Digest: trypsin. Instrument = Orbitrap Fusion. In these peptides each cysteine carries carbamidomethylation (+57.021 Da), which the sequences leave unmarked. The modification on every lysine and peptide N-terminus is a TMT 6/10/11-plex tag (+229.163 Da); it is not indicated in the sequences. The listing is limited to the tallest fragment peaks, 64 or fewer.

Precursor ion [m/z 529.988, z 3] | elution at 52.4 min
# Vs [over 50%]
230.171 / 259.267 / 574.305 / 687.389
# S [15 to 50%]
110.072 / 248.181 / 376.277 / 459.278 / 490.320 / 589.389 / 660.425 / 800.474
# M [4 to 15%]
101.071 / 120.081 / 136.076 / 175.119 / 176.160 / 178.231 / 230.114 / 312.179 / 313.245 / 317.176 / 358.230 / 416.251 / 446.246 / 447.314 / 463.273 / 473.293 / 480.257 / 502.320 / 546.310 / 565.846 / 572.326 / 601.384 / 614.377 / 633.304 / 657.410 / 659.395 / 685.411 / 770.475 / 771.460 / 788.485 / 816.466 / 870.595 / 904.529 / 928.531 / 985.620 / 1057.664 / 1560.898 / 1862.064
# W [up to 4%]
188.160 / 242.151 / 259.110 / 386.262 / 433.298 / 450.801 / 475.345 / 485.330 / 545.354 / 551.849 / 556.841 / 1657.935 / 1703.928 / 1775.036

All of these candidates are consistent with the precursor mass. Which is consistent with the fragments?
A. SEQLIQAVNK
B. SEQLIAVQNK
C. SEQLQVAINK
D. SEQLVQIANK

Answer: A, SEQLIQAVNK.

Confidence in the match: firm, 99%
Peak annotations:
101.071	imm. Q
230.171	intact tag
242.151	int(QL)
376.277	y1
446.246	b2
473.293	y2-NH3
490.320	y2
546.310	a3
574.305	b3
589.389	y3
659.395	a4
660.425	y4
687.389	b4
771.460	y5-NH3
788.485	y5
800.474	b5
928.531	b6